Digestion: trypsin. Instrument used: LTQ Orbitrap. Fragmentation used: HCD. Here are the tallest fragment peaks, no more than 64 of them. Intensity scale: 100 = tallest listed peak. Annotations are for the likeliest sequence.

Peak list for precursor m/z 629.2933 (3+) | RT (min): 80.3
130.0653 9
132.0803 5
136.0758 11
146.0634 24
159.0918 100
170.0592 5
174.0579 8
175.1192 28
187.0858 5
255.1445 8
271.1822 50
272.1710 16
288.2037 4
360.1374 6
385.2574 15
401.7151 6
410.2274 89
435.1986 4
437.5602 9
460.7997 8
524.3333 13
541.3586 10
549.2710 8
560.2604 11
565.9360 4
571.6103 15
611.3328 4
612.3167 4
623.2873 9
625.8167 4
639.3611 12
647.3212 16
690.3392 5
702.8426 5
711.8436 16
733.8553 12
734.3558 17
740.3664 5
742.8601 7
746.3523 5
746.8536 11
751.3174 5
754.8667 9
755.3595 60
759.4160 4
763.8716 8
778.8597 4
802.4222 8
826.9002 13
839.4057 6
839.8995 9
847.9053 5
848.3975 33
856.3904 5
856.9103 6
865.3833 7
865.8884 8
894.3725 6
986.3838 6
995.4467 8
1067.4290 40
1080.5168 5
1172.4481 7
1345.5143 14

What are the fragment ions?
imm(W) 159.0918, y6^2+ 410.2274, y12-17^2+ 755.3595, y4^2+ 271.1822, b8 1067.4290, y13-17^2+ 848.3975, y1 175.1192, a1 146.0634, y2 272.1710, y11-17^2+ 711.8436, y10-17^2+ 647.3212, y3 385.2574, y13^3+ 571.6103, b10 1345.5143, y4-17 524.3333, y5-17 639.3611, imm(Y) 136.0758, y4 541.3586, y12-18^2+ 754.8667, parent-18^3+ 623.2873, y8^2+ 549.2710, y6-17 802.4222, y2-17 255.1445, b1 174.0579, y12^2+ 763.8716, y13^2+ 856.9103, b2 360.1374, y6-17^2+ 401.7151, b11^2+ 751.3174, y13-18^2+ 847.9053, y8-17 1080.5168, b13^2+ 856.3904, int. RYD 435.1986

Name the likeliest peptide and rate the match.
(ac)-MWSEGRYDYDRLPR (prob. 0.99)